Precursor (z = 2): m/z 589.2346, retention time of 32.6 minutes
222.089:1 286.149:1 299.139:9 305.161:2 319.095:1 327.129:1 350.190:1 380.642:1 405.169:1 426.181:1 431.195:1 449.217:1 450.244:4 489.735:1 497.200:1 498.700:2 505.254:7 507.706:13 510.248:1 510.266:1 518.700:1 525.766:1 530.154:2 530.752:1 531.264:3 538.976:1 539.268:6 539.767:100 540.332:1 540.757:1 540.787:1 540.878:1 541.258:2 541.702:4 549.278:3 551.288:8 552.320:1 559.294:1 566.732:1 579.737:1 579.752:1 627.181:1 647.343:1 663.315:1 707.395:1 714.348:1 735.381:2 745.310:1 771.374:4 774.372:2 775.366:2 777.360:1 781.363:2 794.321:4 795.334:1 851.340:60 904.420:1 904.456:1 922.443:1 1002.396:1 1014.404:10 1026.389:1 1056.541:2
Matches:
* YYGY[+79.9663]TGAFR: secure
Modified residues: phosphorylation on Y4
Formula: C53H69N12O17P
Calculated monoisotopic mass: 1176.4641 Da
Bond coverage: 5 of 8
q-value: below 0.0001
Measured neutral mass: 1176.455 Da
Assigned peaks: y4 (450.24), y5 (551.29), y6 (794.32), y7 (851.34), y8 (1014.40), y8^2 (507.71), b2 (327.13), b4 (627.18), y2-17 (305.16), y8-18^2 (498.70), a2 (299.14)

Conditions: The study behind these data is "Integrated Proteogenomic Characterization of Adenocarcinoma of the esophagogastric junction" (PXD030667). The specimen is from Homo sapiens. Protein cleavage by trypsin. Mass spectrometer: autoflex.